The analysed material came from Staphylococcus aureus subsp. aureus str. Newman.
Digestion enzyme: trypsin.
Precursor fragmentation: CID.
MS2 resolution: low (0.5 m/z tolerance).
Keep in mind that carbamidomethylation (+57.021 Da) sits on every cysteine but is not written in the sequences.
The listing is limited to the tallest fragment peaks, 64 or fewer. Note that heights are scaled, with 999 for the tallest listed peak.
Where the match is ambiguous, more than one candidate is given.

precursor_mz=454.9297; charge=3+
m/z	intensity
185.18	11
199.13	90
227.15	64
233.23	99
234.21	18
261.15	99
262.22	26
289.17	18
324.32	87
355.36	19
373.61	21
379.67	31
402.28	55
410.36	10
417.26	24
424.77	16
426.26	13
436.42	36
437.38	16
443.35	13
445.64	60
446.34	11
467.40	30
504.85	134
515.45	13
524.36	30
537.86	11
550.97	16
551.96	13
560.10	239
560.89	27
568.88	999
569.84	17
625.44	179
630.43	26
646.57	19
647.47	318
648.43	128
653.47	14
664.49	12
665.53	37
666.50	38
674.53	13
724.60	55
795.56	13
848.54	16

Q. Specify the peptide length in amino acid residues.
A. 11 residues long.

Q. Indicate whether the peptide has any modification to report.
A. No modifications to list.

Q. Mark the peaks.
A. y3 +INR (402.28), y5 +DI (630.43), y8^2+ +SYK (504.85), y9^2+ +Q (568.88), y10^2+ +I (625.44), b2 +II (227.15), y9-H2O^2+ (560.10), a2 (199.13)

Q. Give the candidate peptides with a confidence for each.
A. IIQSYKDIINR (almost certain, 99%)

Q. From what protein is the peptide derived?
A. Capsular polysaccharide synthesis enzyme CapG (capG, A0A0H3K5M7), residues 359 to 369.

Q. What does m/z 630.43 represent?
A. The ion observed at m/z 630.43 is y5. It represents the last 5 residues (DIINR), charge 1+.